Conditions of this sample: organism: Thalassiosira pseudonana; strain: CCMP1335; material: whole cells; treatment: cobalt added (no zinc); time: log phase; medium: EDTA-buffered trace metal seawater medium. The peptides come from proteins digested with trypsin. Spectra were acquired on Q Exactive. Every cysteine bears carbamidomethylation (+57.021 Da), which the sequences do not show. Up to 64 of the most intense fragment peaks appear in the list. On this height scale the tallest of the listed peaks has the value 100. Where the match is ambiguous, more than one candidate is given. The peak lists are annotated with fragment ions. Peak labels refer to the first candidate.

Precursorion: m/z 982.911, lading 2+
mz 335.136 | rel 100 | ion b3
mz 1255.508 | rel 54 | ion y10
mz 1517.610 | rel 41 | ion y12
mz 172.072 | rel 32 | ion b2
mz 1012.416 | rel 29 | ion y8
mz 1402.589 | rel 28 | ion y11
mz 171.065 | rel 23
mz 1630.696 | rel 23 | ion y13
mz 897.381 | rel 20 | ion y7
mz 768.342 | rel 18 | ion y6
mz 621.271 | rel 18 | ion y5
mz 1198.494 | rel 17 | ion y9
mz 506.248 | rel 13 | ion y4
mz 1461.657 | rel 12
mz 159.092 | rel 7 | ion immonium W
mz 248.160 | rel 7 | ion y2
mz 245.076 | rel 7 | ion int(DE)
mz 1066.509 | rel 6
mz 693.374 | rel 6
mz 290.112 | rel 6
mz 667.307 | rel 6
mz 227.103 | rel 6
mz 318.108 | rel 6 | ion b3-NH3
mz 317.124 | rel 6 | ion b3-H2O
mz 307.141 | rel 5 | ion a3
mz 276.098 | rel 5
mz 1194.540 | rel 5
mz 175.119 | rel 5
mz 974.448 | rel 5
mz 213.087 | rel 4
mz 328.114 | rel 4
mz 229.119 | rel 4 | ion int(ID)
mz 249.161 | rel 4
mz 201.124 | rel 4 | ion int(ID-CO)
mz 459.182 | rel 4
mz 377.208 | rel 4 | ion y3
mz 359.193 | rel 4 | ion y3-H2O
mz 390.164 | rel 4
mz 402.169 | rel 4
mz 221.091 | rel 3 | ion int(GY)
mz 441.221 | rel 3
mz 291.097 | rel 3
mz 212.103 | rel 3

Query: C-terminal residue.
K, that is, lysine.

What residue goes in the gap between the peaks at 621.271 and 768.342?
The gap amounts to 147.071; the matching residue is phenylalanine (F) at residue mass 147.068.

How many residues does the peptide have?
Peptide length = 16 residues.

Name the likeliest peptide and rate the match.
1) NGYIDFGWDEFDEETK (99%)

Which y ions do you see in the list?
y2, y3, y4, y5, y6, y7, y8, y9, y10, y11, y12 and y13.

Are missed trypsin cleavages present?
It has none.

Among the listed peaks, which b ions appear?
b2 and b3.

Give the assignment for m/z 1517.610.
The ion observed at m/z 1517.610 is y12. It represents the last 12 residues (DFGWDEFDEETK), charge 1+.